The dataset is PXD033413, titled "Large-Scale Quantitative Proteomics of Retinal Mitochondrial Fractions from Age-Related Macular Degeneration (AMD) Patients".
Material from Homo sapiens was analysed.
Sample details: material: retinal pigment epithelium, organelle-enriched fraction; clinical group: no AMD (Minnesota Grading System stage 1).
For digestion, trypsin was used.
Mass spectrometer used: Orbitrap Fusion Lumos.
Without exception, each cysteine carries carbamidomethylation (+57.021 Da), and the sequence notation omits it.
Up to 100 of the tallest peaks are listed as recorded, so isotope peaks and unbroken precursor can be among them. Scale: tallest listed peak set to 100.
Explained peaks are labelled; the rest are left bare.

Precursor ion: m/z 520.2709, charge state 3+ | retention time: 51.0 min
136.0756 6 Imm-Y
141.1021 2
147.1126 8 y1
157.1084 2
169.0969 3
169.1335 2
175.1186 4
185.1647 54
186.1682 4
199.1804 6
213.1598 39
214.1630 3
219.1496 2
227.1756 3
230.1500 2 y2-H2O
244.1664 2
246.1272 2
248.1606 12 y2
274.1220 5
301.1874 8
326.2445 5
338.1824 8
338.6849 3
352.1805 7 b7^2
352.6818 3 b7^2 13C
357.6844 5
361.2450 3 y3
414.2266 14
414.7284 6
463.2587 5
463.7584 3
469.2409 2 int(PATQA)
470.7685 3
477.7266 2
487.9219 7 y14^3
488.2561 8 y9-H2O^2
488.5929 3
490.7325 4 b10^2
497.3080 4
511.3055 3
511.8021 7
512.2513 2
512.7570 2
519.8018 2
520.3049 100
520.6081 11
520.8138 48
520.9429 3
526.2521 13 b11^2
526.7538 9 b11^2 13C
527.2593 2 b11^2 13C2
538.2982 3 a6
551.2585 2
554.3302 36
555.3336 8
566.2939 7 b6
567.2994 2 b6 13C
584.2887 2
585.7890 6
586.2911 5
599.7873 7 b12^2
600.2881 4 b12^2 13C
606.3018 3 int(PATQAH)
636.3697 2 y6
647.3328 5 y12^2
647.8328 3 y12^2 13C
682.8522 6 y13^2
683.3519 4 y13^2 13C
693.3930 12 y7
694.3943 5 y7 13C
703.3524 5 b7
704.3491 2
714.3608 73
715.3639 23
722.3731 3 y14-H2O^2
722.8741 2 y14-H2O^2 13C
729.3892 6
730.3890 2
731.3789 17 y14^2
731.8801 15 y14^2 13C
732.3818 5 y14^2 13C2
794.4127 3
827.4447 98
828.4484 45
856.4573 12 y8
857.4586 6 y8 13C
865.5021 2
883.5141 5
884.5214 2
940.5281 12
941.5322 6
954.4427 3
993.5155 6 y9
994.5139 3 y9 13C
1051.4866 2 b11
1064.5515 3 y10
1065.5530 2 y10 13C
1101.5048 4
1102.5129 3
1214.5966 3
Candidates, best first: {"PPATQAHYGGAFLTK": "99%"}
Precursor mass error: -2.0 ppm
Bonds covered: 13 of 14
Measured neutral mass: 1557.791 Da
Peptide ends: one end was not made by the enzyme
Residues the ladder does not order: T4-Q5